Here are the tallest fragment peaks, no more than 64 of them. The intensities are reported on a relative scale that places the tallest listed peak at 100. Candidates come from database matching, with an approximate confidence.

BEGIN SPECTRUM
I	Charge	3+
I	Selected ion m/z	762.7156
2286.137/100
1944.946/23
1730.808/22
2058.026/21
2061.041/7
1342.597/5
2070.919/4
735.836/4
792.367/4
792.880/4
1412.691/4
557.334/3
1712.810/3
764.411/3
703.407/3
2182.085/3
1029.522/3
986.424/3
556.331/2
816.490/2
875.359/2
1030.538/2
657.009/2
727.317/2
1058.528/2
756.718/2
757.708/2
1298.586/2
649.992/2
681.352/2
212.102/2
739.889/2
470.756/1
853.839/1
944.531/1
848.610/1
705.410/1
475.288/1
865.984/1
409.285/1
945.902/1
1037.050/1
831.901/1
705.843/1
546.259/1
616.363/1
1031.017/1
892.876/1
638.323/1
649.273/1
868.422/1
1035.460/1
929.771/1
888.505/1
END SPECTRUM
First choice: DIIK(hib)FLQDHGSDSFLAEHK
Assignment confidence: 0.40
Alternative assignments: another sequence or form, probability 0.60
Neutral mass: 2285.125 Da
Peak annotations: 2286.137 [prec], 1944.946 [y16], 1730.808 [y15], 2058.026 [y17], 1342.597 [y12], 735.836 [y13(2+)], 792.367 [y14(2+)], 1712.810 [y15-H2O], 703.407 [b5], 1029.522 [y17(2+)], 556.331 [b4], 816.490 [b6], 727.317 [y13-NH3(2+)], 756.718 [prec-H2O(3+)], 944.531 [b7], 475.288 [IK(hib)F internal]

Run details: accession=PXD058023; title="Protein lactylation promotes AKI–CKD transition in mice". Sample species: Mus musculus. Conditions of this sample: material: kidney. Peptides were produced with trypsin as the protease. Instrument for these spectra: timsTOF Pro. Fragment peaks have been charge-reduced to 1+ wherever their charge could be determined.